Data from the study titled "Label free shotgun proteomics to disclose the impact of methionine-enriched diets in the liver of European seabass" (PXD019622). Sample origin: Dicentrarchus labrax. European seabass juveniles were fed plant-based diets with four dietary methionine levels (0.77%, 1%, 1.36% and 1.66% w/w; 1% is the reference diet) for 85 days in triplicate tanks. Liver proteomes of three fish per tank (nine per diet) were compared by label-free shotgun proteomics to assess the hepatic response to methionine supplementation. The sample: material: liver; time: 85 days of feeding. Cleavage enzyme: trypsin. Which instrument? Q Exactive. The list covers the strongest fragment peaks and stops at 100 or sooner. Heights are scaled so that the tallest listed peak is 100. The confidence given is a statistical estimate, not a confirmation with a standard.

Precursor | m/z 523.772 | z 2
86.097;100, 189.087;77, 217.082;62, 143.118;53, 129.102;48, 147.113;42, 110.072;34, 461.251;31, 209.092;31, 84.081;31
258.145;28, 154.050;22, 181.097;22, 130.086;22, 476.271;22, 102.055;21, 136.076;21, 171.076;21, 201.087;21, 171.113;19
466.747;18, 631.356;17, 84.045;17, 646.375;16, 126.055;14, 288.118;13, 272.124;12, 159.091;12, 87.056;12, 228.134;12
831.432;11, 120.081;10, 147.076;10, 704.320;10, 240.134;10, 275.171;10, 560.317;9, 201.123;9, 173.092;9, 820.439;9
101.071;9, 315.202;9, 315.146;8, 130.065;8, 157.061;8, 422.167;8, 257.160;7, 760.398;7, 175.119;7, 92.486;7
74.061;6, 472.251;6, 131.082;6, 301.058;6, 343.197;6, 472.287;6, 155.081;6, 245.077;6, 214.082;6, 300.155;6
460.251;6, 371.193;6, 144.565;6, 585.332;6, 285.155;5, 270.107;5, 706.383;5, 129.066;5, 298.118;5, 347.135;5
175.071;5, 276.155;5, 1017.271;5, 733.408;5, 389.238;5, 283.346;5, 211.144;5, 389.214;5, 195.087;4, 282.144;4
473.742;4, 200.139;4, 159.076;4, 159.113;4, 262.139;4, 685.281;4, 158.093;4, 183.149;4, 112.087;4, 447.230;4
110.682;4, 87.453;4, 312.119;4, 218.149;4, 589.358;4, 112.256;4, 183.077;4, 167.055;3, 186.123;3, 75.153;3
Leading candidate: EPSSGLSLEK
Chance of being right: 99%
Modifications: none | Bond coverage: 8 of 9 | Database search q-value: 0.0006 | Protein match: Cordon-bleu WH2 repeat protein like 1 (cobll1b, A0A8C4HRX7) | Protein's organism: Dicentrarchus labrax | Observed mass: 1045.529 Da | Residues whose order the peaks leave open: E1-P2
Peak labels:
m/z 84.05: E-18 immonium
m/z 84.08: K-17 immonium
m/z 86.10: L/I immonium
m/z 102.06: a_1
m/z 129.10: y_1-18
m/z 130.09: y_1-17
m/z 147.11: y_1
m/z 209.09: b_2-18
m/z 258.15: y_2-18
m/z 272.12: internal PSS
m/z 276.16: y_2
m/z 389.24: y_3
m/z 476.27: y_4
m/z 589.36: y_5
m/z 646.38: y_6
m/z 733.41: y_7
m/z 820.44: y_8